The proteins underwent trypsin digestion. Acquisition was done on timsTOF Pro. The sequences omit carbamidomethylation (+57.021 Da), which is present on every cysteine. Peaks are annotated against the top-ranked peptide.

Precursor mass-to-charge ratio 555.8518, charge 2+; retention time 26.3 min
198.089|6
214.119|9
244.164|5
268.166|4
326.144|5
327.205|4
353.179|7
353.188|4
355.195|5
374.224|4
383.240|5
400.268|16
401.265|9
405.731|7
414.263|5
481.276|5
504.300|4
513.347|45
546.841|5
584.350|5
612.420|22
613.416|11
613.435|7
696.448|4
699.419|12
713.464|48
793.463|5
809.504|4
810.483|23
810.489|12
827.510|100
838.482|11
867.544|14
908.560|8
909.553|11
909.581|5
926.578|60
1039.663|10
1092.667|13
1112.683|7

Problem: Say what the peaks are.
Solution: 214.12 = internal VN | 244.16 = y2 | 327.21 = internal LVN | 383.24 = y3-NH3 | 400.27 = y3 | 414.26 = y7++ | 481.28 = b5-H2O | 513.35 = y4 | 546.84 = prec-H2O++ | 612.42 = y5 | 696.45 = y6-NH3 | 713.46 = y6 | 809.50 = y7-H2O | 810.48 = y7-NH3 | 827.51 = y7 | 867.54 = b8 | 908.56 = y8-H2O | 909.55 = y8-NH3 | 926.58 = y8 | 1039.66 = y9

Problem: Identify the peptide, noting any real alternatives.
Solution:
#1 ALVNTVIRPK - 0.99

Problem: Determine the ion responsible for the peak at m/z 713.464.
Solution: The peak at m/z 713.464 comes from y6, that is, the last 6 residues (TVIRPK), charge 1+.

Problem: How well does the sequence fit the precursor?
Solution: -2.7 ppm, based on a calculated m/z of 555.8533.